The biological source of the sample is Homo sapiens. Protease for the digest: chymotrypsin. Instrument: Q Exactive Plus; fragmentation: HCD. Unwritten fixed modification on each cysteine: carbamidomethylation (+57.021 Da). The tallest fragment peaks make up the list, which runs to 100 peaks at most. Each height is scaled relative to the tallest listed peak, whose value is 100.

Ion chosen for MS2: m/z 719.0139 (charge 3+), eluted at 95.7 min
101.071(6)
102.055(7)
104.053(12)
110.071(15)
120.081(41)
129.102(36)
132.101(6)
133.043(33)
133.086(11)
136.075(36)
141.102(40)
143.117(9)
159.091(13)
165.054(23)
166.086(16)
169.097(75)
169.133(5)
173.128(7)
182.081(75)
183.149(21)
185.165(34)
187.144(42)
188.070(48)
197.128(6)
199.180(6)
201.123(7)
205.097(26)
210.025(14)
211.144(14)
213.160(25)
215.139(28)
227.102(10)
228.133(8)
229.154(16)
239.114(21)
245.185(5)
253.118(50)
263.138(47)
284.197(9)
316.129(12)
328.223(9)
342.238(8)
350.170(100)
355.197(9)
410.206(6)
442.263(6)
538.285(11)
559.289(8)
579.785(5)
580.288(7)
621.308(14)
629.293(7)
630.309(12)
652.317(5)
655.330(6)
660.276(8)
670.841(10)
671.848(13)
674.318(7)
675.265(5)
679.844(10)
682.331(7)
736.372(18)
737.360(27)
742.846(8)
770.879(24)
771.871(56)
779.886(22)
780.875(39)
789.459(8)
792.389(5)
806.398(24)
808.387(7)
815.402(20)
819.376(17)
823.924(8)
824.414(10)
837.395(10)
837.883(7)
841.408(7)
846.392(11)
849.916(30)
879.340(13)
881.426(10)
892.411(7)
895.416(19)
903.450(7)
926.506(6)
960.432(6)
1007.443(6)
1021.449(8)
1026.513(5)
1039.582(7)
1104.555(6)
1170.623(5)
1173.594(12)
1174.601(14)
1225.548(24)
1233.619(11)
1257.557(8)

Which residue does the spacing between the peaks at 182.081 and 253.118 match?
Difference 71.037, in line with alanine (A) (residue mass 71.037).

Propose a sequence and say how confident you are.
TILNPHIHLMGDESACIAY (0.99)

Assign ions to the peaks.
[(182.08, "y1"), (253.12, "y2"), (187.14, "a2"), (136.08, "immonium Y"), (133.04, "immonium C(cam)"), (215.14, "b2"), (806.40, "b15-H2O++"), (770.88, "b14-H2O++"), (779.89, "b14++"), (815.40, "b15++"), (895.42, "b16++"), (736.37, "b13++"), (110.07, "immonium H"), (671.85, "b12++"), (104.05, "immonium M"), (328.22, "b3"), (789.46, "b7"), (102.06, "immonium E"), (197.13, "b2-H2O"), (442.26, "b4"), (926.51, "b8"), (1170.62, "b10")]

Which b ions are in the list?
b2, b3, b4, b7, b8, b10, b12, b13, b14, b15 and b16.